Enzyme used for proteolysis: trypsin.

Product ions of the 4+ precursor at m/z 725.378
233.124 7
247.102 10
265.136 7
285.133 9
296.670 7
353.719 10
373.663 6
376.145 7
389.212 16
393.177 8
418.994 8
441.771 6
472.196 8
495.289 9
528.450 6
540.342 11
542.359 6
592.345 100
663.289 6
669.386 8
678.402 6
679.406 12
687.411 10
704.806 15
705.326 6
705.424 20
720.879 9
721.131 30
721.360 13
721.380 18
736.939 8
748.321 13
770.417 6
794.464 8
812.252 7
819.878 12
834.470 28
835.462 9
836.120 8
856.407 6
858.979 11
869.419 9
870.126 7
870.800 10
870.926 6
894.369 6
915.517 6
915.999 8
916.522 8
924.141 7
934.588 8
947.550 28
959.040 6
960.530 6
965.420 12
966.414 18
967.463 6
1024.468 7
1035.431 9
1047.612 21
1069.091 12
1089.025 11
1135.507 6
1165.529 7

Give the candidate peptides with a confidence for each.
QYTSFHFASLEDVQAKVLEIPYKGK
Match confidence: firm, 99%

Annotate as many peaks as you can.
285.133 is int. FH | 373.663 is b6-H2O++ | 376.145 is b3-NH3+ | 393.177 is b3+ | 495.289 is y4+ | 592.345 is y5+ | 678.402 is y12-H2O++ | 687.411 is y12++ | 704.806 is b12-H2O++ | 705.424 is y6+ | 720.879 is precursor-H2O++++ | 721.131 is precursor-NH3++++ | 721.380 is precursor-NH3++++ isotope | 736.939 is y13++ | 794.464 is y14++ | 834.470 is y7+ | 836.120 is y22+++ | 858.979 is y15++ | 894.369 is b7-NH3+ | 915.517 is y16++ | 924.141 is y24+++ | 947.550 is y8+ | 959.040 is y17++ | 965.420 is b8-NH3+ | 967.463 is b17-H2O++ | 1089.025 is b19-NH3++ | 1165.529 is b10-NH3+

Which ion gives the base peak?
mz=592.345; ion=y5+; description=the last 5 residues (PYKGK), charge 1+

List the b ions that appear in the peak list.
b3.